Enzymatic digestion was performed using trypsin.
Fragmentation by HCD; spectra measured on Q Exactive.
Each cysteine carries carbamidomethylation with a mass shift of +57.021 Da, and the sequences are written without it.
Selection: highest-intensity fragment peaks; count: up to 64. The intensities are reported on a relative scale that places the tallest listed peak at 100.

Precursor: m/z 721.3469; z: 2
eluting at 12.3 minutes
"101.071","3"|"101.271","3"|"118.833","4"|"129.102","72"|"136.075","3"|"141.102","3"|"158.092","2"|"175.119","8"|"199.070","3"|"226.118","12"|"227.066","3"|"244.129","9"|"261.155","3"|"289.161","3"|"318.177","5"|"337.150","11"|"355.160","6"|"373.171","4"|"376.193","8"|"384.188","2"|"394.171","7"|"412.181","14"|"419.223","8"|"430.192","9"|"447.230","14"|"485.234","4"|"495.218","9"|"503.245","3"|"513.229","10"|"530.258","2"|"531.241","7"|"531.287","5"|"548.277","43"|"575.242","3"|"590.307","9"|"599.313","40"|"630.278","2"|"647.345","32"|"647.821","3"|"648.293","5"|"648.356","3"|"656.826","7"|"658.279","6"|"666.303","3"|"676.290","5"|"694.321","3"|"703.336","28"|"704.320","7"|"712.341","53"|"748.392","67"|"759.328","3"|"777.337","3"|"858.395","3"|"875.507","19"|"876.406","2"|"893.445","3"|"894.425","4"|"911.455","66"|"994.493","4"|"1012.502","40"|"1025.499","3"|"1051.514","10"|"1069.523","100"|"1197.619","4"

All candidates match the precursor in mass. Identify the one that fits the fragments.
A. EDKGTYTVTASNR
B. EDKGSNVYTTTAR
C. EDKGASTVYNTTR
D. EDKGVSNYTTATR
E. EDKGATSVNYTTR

Answer: A
For the b and y ions, the match counts are 17 for A, 8 for B, 8 for C, 8 for D and 8 for E.

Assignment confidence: very strong
Assignments: 1069.523 [y10+] | 748.392 [y7+] | 911.455 [y8+] | 712.341 [precursor-H2O++] | 548.277 [y5+] | 599.313 [y11++] | 1012.502 [y9+] | 647.345 [y6+] | 412.181 [b4-H2O+] | 447.230 [y4+] | 1051.514 [y10-H2O+] | 513.229 [b5-H2O+] | 430.192 [b4+] | 244.129 [int(DK)] | 590.307 [y11-H2O++] | 376.193 [y3+] | 175.119 [y1+] | 656.826 [y12++] | 531.241 [b5+] | 355.160 [b3-H2O+] | 676.290 [b6-H2O+] | 373.171 [b3+] | 1197.619 [y11+] | 894.425 [b8+] | 994.493 [y9-H2O+] | 893.445 [y8-H2O+] | 289.161 [y2+] | 227.066 [b2-H2O+] | 647.821 [y12-H2O++] | 777.337 [b7-H2O+] | 136.075 [immonium Y] | 503.245 [a5+] | 158.092 [y1-NH3+] | 876.406 [b8-H2O+]